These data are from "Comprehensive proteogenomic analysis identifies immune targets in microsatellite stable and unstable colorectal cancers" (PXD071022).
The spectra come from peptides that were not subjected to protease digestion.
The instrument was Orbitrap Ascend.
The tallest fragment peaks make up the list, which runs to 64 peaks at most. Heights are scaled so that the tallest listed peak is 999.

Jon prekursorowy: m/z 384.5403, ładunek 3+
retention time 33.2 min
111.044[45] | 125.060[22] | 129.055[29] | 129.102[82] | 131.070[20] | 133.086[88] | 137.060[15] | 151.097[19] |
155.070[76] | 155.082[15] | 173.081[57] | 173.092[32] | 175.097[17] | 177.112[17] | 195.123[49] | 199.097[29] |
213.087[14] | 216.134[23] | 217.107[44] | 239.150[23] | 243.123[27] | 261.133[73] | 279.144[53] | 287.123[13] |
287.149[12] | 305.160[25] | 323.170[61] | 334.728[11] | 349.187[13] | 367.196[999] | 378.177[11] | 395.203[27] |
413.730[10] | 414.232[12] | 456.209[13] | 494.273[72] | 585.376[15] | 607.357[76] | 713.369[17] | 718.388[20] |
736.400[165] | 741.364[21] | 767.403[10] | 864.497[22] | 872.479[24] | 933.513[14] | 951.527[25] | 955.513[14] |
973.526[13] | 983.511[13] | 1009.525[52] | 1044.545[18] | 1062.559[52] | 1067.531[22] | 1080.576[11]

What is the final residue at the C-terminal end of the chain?
It is tyrosine (Y).

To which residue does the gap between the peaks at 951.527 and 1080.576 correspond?
The match is glutamate (E): gap 129.049, residue mass 129.043.

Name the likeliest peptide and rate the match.
AESKEIVRGY - 99%

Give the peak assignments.
173.092 a2, 378.177 y3-NH3, 395.203 y3, 494.273 y4, 607.357 y5, 718.388 y6-H2O, 736.400 y6, 864.497 y7, 933.513 y8-H2O, 951.527 y8, 1062.559 y9-H2O, 1080.576 y9

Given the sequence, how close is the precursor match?
The calculated m/z equals 384.5400; accordingly, the error equals +0.7 ppm.

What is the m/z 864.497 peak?
The annotation at m/z 864.497 is y7, which stands for the last 7 residues (KEIVRGY), charge 1+.

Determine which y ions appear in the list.
y3, y4, y5, y6, y7, y8 and y9.

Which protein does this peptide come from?
14 kDa phosphohistidine phosphatase (PHPT1, Q9NRX4), residues 38 to 47.